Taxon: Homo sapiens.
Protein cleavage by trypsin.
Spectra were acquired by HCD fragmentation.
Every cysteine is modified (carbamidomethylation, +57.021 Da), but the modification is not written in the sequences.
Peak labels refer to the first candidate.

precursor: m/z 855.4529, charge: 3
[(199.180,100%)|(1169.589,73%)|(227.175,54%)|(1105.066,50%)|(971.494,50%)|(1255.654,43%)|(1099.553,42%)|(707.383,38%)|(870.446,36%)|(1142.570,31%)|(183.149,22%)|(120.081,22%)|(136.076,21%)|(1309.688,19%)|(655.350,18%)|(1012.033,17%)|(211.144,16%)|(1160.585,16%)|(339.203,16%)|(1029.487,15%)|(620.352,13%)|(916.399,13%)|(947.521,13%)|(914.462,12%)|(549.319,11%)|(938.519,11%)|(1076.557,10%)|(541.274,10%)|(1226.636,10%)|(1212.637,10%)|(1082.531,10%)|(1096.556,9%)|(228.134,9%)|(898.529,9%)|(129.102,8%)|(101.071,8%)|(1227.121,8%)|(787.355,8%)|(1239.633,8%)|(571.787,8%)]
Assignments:
101.07 immonium Q
120.08 immonium F
136.08 immonium Y
183.15 internal LP-28
199.18 a(2)
211.14 internal LP
227.18 b(2)
228.13 internal LN
339.20 internal PIQ
541.27 y(9)-18^2
549.32 y(4)
571.79 b(10)^2
620.35 y(5)
655.35 y(11)^2
707.38 y(6)
870.45 y(7)
914.46 b(8)
947.52 y(16)^2
971.49 y(8)
1012.03 y(17)^2
1076.56 y(18)^2
1082.53 y(9)-17
1096.56 y(19)-17^2
1099.55 y(9)
1105.07 y(19)^2
1142.57 b(10)
1160.59 y(20)-18^2
1169.59 y(20)^2
1212.64 y(10)
1255.65 b(11)
1309.69 y(11)
First choice: LLEGEESRIN[+0.9840]LPIQTYSALNFR (confident, 99%)
Molecular formula: C114H182N30O37
Monoisotopic mass: 2563.3282 Da
Bonds covered: 15 of 21
Protein's organism: Homo sapiens
Order not shown by the fragments: S7-R8, I9-N10, L19-R22